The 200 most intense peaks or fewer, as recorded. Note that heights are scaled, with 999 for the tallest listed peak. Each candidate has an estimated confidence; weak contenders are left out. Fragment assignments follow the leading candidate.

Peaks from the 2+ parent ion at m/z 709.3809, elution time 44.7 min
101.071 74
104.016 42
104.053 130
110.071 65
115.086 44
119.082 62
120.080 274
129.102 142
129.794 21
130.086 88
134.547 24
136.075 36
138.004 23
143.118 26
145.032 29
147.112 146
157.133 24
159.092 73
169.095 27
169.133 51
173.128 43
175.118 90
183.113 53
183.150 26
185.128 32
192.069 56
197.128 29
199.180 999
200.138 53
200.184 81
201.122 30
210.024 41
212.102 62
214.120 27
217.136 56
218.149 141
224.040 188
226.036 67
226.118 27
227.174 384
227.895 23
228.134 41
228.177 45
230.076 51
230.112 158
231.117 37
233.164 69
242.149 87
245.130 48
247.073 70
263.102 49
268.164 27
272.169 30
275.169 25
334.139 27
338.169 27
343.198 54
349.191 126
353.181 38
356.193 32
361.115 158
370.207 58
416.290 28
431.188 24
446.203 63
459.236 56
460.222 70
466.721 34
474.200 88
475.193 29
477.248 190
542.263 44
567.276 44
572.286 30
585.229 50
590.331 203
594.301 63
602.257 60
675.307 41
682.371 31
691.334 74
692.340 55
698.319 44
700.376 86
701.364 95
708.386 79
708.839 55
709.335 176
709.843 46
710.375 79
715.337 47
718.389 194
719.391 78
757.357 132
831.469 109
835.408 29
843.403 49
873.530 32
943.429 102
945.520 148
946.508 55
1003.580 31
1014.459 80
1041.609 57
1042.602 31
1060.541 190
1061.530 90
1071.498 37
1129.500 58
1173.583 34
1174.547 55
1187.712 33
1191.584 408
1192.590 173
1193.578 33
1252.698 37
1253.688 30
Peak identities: [(147.112, "y1"), (218.149, "y2"), (349.191, "y3"), (477.248, "y4"), (590.331, "y5"), (718.389, "y6"), (831.469, "y7"), (945.520, "y8"), (1060.541, "y9"), (1191.584, "y10"), (227.174, "b2"), (129.102, "y1-H2O"), (130.086, "y1-NH3"), (200.138, "y2-H2O"), (201.122, "y2-NH3"), (459.236, "y4-H2O"), (460.222, "y4-NH3"), (701.364, "y6-NH3"), (1173.583, "y10-H2O"), (1174.547, "y10-NH3"), (199.180, "a2"), (217.136, "int. IM-CO"), (228.134, "int. NI"), (230.076, "int. DN"), (242.149, "int. IQ"), (245.130, "int. IM"), (247.073, "int. MD"), (356.193, "int. NIQ"), (361.115, "int. MDN"), (370.207, "int. QLQ"), (474.200, "int. IMDN"), (101.071, "imm. Q"), (104.053, "imm. M"), (200.184, "a2 iso1"), (228.177, "b2 iso1"), (719.391, "y6 iso1"), (1192.590, "y10 iso1")]
Best hit: LIMDNIQLQMAK
Match probability: 0.99
Other candidates: none close
Modified residues: none | Elemental formula: C61H108N16O18S2 | Error: +0.2 ppm | Explained intensity: 54% | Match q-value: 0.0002 | Precursor neutral mass: 1416.747 Da

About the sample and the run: Proteins were proteolysed with trypsin. The measurements were made on Q Exactive HF.